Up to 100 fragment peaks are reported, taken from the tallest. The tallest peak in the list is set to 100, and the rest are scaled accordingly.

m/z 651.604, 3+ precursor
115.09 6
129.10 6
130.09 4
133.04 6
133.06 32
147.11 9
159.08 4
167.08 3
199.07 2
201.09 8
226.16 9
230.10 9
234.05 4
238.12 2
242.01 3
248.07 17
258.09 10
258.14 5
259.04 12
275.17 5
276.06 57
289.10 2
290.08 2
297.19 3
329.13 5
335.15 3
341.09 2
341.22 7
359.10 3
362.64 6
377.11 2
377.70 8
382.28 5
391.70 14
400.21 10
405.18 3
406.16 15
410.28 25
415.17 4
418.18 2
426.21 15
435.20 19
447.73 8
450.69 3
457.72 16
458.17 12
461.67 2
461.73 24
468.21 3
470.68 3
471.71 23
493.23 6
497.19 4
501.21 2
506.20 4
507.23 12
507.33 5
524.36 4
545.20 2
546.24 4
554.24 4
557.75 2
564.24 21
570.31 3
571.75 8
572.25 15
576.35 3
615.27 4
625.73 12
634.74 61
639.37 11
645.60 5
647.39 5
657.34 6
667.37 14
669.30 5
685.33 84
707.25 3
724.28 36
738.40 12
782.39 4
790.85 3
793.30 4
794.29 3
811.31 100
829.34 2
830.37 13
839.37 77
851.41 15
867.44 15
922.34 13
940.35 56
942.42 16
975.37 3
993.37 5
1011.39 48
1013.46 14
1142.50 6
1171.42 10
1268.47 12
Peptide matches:
#1 DC[Carbamidomethyl]PKALPC[Carbamidomethyl]AESC[Carbamidomethyl]EC[Carbamidomethyl]QK | 99%
Molecular formula: C76H125N23O29S4 | Explained intensity: 77% | Precursor neutral mass: 1951.790 Da | Order not shown by the fragments: D1-C2
Ions assigned: y6 (811.31), b6 (685.33), y14 2+ (839.37), y10 2+ (634.74), b2 (276.06), y7 (940.35), y8 (1011.39), y5 (724.28), internal-PKAL (410.28), b8 2+ (471.71), y4 (564.24), y3 (435.20), a2 (248.07), b8 (942.42), y6 2+ (406.16), b5 (572.25), b7 2+ (391.70), b9 (1013.46), y14-H2O 2+ (830.37), y7-H2O (922.34), b9 2+ (507.23), internal-PC[Carbamidomethyl]AE (458.17), y10 (1268.47), y10-H2O 2+ (625.73), internal-C[Carbamidomethyl]P (258.09), y9 (1171.42), internal-C[Carbamidomethyl]P-CO (230.10), internal-PK (226.16), y1 (147.11), b10 2+ (571.75), internal-AE (201.09), y5 2+ (362.64), b10 (1142.50), immonium C(cam) (133.04), y1-H2O (129.10), a6 (657.34), internal-PKALP (507.33), internal-PC[Carbamidomethyl]A (329.13), y2 (275.17), y8-H2O (993.37), y2-NH3 (258.14), p-H2O 3+ (645.60), y8 2+ (506.20), b11 2+ (615.27), y4-H2O (546.24), b7 (782.39), y1-NH3 (130.09), b5-H2O (554.24), y8-H2O 2+ (497.19), y6-H2O (793.30), y6-NH3 (794.29), y7 2+ (470.68), internal-PKA (297.19), y13 2+ (790.85), y5-NH3 (707.25), internal-ESC[Carbamidomethyl]-H2O (359.10), internal-ESC[Carbamidomethyl] (377.11), y3-NH3 (418.18), internal-PC[Carbamidomethyl]AES (545.20), internal-C[Carbamidomethyl]Q (289.10), internal-C[Carbamidomethyl]E (290.08), y7-H2O 2+ (461.67), b4 (501.21)

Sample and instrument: Experimental condition: run type: standard. Fragmentation = HCD. Source: synthetic peptides.